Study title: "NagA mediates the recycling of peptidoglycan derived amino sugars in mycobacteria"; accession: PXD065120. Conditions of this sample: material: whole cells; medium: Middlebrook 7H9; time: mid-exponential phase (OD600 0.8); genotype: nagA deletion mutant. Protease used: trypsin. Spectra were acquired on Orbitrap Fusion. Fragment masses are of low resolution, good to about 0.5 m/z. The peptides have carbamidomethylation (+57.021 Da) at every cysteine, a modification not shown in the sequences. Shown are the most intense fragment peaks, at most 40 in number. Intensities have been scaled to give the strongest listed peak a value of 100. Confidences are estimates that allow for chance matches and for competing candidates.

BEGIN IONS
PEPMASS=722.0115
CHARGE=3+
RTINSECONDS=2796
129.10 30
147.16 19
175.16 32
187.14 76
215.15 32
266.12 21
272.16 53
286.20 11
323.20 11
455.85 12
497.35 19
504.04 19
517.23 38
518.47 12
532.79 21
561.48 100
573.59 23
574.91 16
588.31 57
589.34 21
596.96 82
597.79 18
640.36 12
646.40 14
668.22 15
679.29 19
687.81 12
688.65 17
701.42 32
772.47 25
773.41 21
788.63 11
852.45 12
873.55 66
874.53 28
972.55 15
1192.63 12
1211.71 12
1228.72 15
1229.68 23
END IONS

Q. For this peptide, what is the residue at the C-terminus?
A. Arginine, written R.

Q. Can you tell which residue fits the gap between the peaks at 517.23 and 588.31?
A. The gap amounts to 71.08; the matching residue is alanine (A) at residue mass 71.04.

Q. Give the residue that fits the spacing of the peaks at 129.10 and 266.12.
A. The step is 137.02; histidine (H) has residue mass 137.06 and matches it.

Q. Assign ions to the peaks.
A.
- 175.16: y1 +R
- 517.23: y5
- 588.31: y6 +A
- 701.42: y7 +I
- 772.47: y8 +A
- 873.55: y9 +T
- 972.55: y10 +V
- 129.10: b2 +AG
- 266.12: b3 +H
- 323.20: b4 +G
- 640.36: b7 +SMV
- 561.48: b11(2+)
- 1192.63: b12 +A
- 596.96: b12(2+)
- 646.40: b13(2+) +V
- 272.16: y2-18
- 687.81: b14-18(2+)
- 589.34: y6 isotope
- 874.53: y9 isotope

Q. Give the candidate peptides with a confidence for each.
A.
1. AGHGSMVHDDNAVTAIAGAVDR (0.99)

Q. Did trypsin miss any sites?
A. Zero missed sites.

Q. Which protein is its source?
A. Peptidase M20 (MSMEG_4200, A0QZZ1), residues 218 to 239.